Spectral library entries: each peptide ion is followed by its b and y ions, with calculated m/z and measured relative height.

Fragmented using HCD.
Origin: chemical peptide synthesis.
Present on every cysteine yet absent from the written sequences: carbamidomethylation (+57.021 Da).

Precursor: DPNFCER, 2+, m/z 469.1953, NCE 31
(175.12,0.66) y1
(213.09,0.25) b2
(304.16,0.34) y2
(327.13,0.17) b3
(411.68,0.32) y6++
(464.19,0.75) y3
(611.26,0.94) y4
(725.30,1.00) y5

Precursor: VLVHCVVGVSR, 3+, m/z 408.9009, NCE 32
(175.12,0.14) y1
(213.16,0.13) b2
(262.15,0.15) y2
(305.16,0.03) b5++
(361.22,0.08) y3
(418.24,1.00) y4
(449.29,0.06) b4
(457.24,0.60) y8++
(506.77,0.08) y9++
(517.31,0.41) y5
(563.31,0.06) y10++
(609.32,0.20) b5
(616.38,0.26) y6
(708.39,0.12) b6
(776.41,0.68) y7
(864.48,0.01) b8
(913.47,0.08) y8

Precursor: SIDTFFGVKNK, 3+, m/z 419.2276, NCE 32
(147.11,0.17) y1
(201.12,0.31) b2
(261.16,0.45) y2
(273.17,0.04) y5++
(316.15,0.02) b3
(346.71,0.19) y6++
(389.25,0.39) y3
(420.24,0.26) y7++
(470.77,0.14) y8++
(488.32,0.13) y4
(528.28,0.24) y9++
(545.34,0.99) y5
(692.41,1.00) y6
(839.48,0.35) y7
(940.53,0.01) y8
(1055.55,0.01) y9

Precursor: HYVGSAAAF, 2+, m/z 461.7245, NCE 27
(166.09,1.00) y1
(237.12,0.35) y2
(301.13,0.12) b2
(308.15,0.05) b6++
(343.67,0.09) b7++
(379.19,0.01) b8++
(400.20,0.05) b3
(457.22,0.02) b4
(523.25,0.02) y6
(544.25,0.06) b5
(615.29,0.47) b6
(686.33,0.93) b7
(757.36,0.53) b8

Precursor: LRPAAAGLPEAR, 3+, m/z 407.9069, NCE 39
(175.12,0.31) y1
(236.63,0.31) y4++
(246.16,0.74) y2
(255.16,0.02) b5++
(270.19,0.17) b2
(290.68,0.04) b6++
(319.19,0.02) b7++
(375.20,0.35) y3
(438.28,0.07) b4
(472.25,1.00) y4
(509.32,0.31) b5
(524.30,0.01) b11++
(580.36,0.08) b6
(585.34,0.02) y5
(637.38,0.89) b7
(642.36,0.07) y6
(713.39,0.01) y7
(750.46,0.02) b8